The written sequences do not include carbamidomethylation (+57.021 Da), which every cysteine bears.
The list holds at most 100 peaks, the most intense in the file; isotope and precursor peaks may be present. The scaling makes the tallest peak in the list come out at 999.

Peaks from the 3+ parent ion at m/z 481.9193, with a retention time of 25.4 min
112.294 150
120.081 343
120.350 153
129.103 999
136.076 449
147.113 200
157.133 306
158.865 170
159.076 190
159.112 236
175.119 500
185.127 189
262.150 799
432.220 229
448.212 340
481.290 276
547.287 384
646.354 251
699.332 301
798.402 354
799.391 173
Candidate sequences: {"KDDPTAAVVVADSR": 0.90}
PTMs: none
Intensity explained: 42%
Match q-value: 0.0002
Taxon: Aspergillus brasiliensis
Neutral mass: 1442.736 Da
Residues whose order the peaks leave open: K1-A7, A11-D12
Fragment annotation: y1 = 175.12 | y2 = 262.15 | y4 = 448.21 | y5 = 547.29 | y6 = 646.35 | b7 = 699.33 | b8 = 798.40

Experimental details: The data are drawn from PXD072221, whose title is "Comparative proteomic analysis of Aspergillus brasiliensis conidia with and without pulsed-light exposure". Sample origin: Aspergillus brasiliensis CBS 101740. Experimental condition: strain: CBS 101740; material: conidia; treatment: untreated control; dose: 0 J/cm2. For digestion, trypsin was used. Instrument: Q Exactive HF.